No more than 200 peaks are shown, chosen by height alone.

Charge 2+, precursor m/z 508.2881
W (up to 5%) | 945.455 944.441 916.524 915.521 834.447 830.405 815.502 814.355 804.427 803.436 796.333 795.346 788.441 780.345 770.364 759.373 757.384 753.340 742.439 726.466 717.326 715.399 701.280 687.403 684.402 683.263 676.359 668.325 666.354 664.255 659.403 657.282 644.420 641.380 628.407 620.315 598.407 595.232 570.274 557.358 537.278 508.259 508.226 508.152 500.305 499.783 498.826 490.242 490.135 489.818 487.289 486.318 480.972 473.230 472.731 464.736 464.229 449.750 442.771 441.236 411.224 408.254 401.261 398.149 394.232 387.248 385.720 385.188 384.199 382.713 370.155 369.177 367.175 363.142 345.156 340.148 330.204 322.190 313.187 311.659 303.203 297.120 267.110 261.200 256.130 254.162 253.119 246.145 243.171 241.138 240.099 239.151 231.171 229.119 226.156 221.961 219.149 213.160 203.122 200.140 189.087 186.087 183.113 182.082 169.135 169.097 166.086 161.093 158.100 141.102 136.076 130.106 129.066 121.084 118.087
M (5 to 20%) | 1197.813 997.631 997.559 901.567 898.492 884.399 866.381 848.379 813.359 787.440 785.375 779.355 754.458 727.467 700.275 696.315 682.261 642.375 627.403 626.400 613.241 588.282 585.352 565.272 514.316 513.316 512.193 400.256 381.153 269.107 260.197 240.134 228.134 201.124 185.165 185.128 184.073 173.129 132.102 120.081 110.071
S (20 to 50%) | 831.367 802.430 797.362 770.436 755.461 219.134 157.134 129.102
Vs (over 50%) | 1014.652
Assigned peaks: y1 +V = 118.09, y2 +Q = 246.15, b2 +RP = 254.16, b4 +FL = 514.32, b5 +A = 585.35, b6 +G = 642.38, b7 +Q = 770.44, b7(2+) = 385.72, b8 +Q = 898.49, b8(2+) = 449.75, y2-H2O = 228.13, y2-NH3 = 229.12, b8-NH3(2+) = 441.24, a4 = 486.32, a5 = 557.36, a7 = 742.44, imm. F = 120.08, imm. F+i = 121.08
Candidate sequences:
- RPFLAGQQV - 0.90
Modified residues: none
Precursor mass error: +0.6 ppm
Explained intensity: 12%

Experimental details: Taxon: Homo sapiens. Sample conditions: material: primary tumor tissue (colon); clinical group: colorectal adenocarcinoma; extract: HLA class I peptides (W6/32 immunoprecipitation). The spectra come from peptides that were not subjected to protease digestion. Spectra were acquired on Orbitrap Ascend.